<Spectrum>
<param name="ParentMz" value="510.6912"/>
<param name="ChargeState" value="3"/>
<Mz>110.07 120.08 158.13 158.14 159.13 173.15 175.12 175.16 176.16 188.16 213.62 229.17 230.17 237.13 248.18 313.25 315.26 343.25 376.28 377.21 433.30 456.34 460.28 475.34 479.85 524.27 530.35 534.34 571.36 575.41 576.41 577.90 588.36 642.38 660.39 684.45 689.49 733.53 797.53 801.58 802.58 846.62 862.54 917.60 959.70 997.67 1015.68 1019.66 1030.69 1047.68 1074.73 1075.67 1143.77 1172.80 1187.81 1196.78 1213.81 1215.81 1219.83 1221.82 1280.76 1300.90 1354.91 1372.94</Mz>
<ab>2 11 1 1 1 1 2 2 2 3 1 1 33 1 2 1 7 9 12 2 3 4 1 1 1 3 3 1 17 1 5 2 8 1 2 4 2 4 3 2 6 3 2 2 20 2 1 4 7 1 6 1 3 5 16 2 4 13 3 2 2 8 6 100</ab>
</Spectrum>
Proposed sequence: [+229.1629]-ILDLIK[+229.1629]K[+229.1629]
Match probability: 50%
Other contenders: [+229.1629]-LIDLLK[+229.1629]K[+229.1629] (confidence 50%)
Mass alone cannot separate the I and L versions.
Peak identities, assuming the first: {"230.17": "intact tag", "315.26": "a1", "343.25": "b1", "376.28": "y1", "456.34": "b2", "571.36": "b3", "577.90": "b6++", "684.45": "b4", "733.53": "y2", "797.53": "b5", "846.62": "y3", "959.70": "y4", "1074.73": "y5", "1187.81": "y6"}

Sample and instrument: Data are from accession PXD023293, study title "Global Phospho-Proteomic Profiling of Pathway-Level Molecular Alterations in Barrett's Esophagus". Organism: Homo sapiens. Conditions of this sample: material: esophageal biopsy; multiplexed: Barrett's esophagus, paired adjacent normal and non-Barrett's control biopsies. Proteolysis was carried out with trypsin. The peptides were measured on Q Exactive HF-X. The software merged each recognised isotope cluster into one peak at charge 1.